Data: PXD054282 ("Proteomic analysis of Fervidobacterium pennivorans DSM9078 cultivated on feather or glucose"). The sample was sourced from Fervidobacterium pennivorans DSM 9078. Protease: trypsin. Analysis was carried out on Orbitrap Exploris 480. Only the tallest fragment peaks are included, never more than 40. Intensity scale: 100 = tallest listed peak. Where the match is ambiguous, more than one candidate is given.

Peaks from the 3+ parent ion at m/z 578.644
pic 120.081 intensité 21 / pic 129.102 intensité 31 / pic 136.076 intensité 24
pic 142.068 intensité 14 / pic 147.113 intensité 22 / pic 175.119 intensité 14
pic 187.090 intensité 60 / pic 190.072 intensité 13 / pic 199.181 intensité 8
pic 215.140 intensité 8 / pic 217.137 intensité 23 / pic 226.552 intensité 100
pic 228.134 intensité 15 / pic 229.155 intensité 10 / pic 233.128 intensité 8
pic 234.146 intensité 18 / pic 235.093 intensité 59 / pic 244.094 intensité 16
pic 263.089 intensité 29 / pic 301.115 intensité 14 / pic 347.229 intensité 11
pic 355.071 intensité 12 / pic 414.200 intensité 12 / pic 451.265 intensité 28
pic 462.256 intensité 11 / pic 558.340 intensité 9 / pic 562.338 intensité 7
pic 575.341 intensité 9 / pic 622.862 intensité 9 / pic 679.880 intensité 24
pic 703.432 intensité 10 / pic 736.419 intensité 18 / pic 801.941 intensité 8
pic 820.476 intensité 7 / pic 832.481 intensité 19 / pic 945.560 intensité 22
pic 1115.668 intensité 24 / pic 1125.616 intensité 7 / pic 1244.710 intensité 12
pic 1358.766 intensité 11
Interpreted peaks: y1 +K at 147.113; y2 +S at 234.146; y3 +L at 347.229; y4 +D at 462.256; y5 +L at 575.341; y6 +K at 703.432; y7 +E at 832.481; y8 +L at 945.560; y10 +GL at 1115.668; y10++ at 558.340; y11 +E at 1244.710; y11++ at 622.862; y12 +N at 1358.766; y12++ at 679.880; y13++ +I at 736.419; y14++ +M at 801.941; b2 +MM at 263.089; y1-H2O at 129.102; a2 at 235.093; int(IN) at 228.134; int(NE) at 244.094; int(NEG) at 301.115; int(INEG) at 414.200
Best hit: MMINEGLLEKLDLSK (99%)
Mods: none
Calculated mass: 1732.9103 Da
Cleavages seen: 13 of 14
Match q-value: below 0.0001
Taxon: Fervidobacterium pennivorans
Measured neutral mass: 1732.910 Da